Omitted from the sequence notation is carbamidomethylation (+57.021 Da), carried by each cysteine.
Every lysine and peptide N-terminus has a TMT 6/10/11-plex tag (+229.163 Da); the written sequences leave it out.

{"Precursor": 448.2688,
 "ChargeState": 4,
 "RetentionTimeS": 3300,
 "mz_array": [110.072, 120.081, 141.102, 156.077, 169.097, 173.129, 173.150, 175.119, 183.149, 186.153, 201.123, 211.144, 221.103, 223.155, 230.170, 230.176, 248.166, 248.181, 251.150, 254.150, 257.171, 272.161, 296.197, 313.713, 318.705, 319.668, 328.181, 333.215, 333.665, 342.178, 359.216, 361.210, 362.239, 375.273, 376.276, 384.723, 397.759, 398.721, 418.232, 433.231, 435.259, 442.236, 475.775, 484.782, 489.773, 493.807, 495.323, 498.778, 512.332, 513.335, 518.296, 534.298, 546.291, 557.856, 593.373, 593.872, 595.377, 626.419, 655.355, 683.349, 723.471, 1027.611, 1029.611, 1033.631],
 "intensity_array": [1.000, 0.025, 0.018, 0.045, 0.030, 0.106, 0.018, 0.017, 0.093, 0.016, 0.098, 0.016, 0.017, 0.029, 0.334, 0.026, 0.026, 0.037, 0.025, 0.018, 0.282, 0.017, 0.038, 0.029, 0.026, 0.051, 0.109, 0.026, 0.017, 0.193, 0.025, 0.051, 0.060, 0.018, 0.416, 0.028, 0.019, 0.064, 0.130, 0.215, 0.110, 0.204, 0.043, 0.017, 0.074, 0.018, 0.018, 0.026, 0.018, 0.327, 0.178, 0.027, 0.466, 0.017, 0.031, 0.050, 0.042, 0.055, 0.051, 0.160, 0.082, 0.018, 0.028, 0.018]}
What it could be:
1. MGQHISLAPIHK (confidence 0.99)
Molecular formula: C75[13C]8H138N20[15N]2O19S | Share of listed intensity explained: 84% | Bonds covered: 11 of 11 | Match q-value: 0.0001 | Neutral mass: 1789.046 Da | Residues the ladder does not order: none
Fragment assignments:
| m/z | ion |
|---|---|
| 110.072 | imm. H |
| 141.102 | int. AP-CO |
| 169.097 | int. AP |
| 173.129 | int. IS-CO |
| 183.149 | int. PI-CO |
| 201.123 | int. IS |
| 211.144 | int. PI |
| 223.155 | int. HI-CO |
| 230.170 | intact tag |
| 251.150 | int. HI |
| 254.150 | int. SLA-H2O |
| 257.171 | y2²⁺ |
| 272.161 | int. SLA |
| 313.713 | y3²⁺ |
| 333.215 | a1 |
| 333.665 | b4-NH3²⁺ |
| 342.178 | b4²⁺ |
| 361.210 | b1 |
| 362.239 | y4²⁺ |
| 376.276 | y1 |
| 397.759 | y5²⁺ |
| 398.721 | b5²⁺ |
| 418.232 | b2 |
| 433.231 | b6-H2O²⁺ |
| 442.236 | b6²⁺ |
| 489.773 | b7-H2O²⁺ |
| 495.323 | y2-H2O |
| 498.778 | b7²⁺ |
| 513.335 | y2 |
| 518.296 | a3 |
| 534.298 | b8²⁺ |
| 546.291 | b3 |
| 626.419 | y3 |
| 655.355 | a4 |
| 683.349 | b4 |
| 723.471 | y4 |

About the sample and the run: The sample was taken from Homo sapiens. Conditions of this sample: run type: fraction series; material: cells; fraction: 8. Protein digestion was performed with trypsin. Mass spectrometer: Q Exactive HF. Fragmentation method: HCD.